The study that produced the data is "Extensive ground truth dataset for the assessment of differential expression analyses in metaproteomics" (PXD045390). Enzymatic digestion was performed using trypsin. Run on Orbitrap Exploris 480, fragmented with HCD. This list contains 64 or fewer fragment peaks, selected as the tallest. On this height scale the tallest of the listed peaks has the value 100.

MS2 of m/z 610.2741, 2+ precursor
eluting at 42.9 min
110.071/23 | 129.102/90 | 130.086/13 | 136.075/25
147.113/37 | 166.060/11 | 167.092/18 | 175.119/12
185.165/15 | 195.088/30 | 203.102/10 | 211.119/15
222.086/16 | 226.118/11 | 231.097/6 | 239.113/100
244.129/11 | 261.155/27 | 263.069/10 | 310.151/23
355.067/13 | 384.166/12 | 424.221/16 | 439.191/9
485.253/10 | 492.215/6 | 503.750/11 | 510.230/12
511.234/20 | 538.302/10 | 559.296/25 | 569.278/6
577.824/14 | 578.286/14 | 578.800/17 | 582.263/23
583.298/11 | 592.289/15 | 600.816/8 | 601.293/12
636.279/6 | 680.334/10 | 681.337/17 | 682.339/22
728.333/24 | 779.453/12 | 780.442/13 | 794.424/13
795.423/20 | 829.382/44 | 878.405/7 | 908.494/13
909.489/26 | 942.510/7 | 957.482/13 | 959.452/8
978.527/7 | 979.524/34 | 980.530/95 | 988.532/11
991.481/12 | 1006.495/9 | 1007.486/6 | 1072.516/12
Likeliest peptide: M[+15.9949]DKTGADFYR
Reliability: 90%
Not ruled out: nothing close
PTMs: oxidation on M1; Molecular formula: C52H78N14O18S; Precursor error: -0.2 ppm; Matched intensity: 15%; Order not fixed by the main ion series: G5-D7, F8-Y9
Fragment assignments:
136.075,immonium Y
175.119,y1
263.069,b2
485.253,y3
492.215,b4
582.263,y4-H2O
728.333,y6
829.382,y7
957.482,y8
1072.516,y9
Probable co-eluting peptide: THAEAVALYNK [z=2] - y1 147.113, b2 239.113, y2 261.155, b3 310.151, y3 424.221, b4 439.191, b5 510.230, b7 680.334, y9 978.527